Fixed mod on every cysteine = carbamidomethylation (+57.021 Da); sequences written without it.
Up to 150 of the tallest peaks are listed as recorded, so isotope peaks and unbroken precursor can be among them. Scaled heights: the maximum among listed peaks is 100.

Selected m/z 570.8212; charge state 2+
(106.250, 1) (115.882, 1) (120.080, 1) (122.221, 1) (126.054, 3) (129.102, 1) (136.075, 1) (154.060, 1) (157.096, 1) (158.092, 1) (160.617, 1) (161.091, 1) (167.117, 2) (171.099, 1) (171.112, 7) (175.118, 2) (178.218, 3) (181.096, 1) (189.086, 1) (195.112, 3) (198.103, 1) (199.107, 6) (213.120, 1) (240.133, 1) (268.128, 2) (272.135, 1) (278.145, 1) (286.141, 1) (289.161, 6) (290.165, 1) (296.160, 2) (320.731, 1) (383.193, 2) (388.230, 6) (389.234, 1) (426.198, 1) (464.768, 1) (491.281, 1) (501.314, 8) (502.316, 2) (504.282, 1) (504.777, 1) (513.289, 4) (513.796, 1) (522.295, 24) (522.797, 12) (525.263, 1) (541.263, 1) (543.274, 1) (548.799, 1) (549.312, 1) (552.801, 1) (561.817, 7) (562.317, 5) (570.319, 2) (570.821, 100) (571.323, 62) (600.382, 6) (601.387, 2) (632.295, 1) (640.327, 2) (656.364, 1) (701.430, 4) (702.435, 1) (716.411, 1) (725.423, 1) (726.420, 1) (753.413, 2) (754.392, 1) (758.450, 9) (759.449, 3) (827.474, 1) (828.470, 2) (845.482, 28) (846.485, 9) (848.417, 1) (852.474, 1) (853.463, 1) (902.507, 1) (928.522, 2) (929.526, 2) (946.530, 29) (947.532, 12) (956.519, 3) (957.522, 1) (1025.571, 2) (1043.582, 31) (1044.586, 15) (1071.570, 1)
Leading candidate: PPTSGTVLVGGR, very strong
Modifications: none; Calculated monoisotopic mass: 1139.6299 Da; Matched intensity: 91%; Bonds covered: 10 of 11; Species: Homo sapiens; Order not shown by the fragments: none
Fragment matches: {"175.118": "y1", "289.161": "y3", "388.230": "y4", "501.314": "y5", "600.382": "y6", "701.430": "y7", "758.450": "y8", "845.482": "y9", "946.530": "y10", "1043.582": "y11", "522.295": "y11++", "195.112": "b2", "296.160": "b3", "383.193": "b4", "541.263": "b6", "640.327": "b7", "753.413": "b8", "852.474": "b9", "158.092": "y1-NH3", "272.135": "y3-NH3", "827.474": "y9-H2O", "928.522": "y10-H2O", "464.768": "y10-H2O++", "1025.571": "y11-H2O", "513.289": "y11-H2O++", "167.117": "a2", "725.423": "a8", "561.817": "p-H2O++", "570.821": "p++", "129.102": "int VG-CO", "157.096": "int VG", "161.091": "int TS-CO", "171.112": "int PT-CO", "181.096": "int PT-H2O", "189.086": "int TS", "199.107": "int PT", "268.128": "int PTS-H2O", "286.141": "int PTS", "543.274": "int PTSGTV", "290.165": "y3 M+1", "389.234": "y4 M+1", "502.316": "y5 M+1", "513.796": "y11-H2O++ M+1", "522.797": "y11++ M+1", "562.317": "p-H2O++ M+1", "571.323": "p++ M+1", "601.387": "y6 M+1", "702.435": "y7 M+1", "759.449": "y8 M+1", "846.485": "y9 M+1", "929.526": "y10-H2O M+1", "947.532": "y10 M+1", "1044.586": "y11 M+1"}

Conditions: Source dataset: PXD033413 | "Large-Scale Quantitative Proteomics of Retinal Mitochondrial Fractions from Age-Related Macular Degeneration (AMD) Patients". In terms of species, the sample is from Homo sapiens. Recorded for this sample: material: retinal pigment epithelium, organelle-enriched fraction; clinical group: early AMD (Minnesota Grading System stage 2). enzyme=trypsin. MS/MS acquired on Orbitrap Fusion Lumos.